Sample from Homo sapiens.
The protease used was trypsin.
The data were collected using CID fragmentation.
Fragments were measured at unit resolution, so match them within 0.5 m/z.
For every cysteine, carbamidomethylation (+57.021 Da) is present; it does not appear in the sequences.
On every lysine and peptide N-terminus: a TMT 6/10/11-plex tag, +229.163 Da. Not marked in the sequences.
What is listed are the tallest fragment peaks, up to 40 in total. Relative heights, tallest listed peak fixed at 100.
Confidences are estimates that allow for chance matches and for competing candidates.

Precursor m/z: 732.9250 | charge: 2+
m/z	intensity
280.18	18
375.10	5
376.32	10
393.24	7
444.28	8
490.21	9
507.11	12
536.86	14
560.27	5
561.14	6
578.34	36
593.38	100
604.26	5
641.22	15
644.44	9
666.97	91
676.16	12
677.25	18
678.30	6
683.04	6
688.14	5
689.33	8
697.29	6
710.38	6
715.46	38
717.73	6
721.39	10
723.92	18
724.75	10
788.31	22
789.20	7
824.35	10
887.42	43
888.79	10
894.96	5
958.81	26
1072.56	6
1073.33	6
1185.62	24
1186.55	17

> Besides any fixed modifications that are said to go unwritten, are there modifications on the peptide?
No, nothing to report.

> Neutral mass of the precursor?
1463.835 Da, from (m/z − 1.00728) × 2.

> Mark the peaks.
b6 at 887.42, y5 at 578.34, b9 at 1185.62, b5 at 788.31, y2 at 280.18, y6 at 677.25, precursor-H2O(2+) at 723.92, b9 isotope at 1186.55, b4 at 641.22, y4 at 507.11, y7 at 824.35, y4-NH3 at 490.21, b5 isotope at 789.20, y3 at 393.24, y5-NH3 at 561.14, b8 at 1072.56, y6 isotope at 678.30, y3-H2O at 375.10, y5-H2O at 560.27

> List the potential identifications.
LNLAFVANLFN (very high)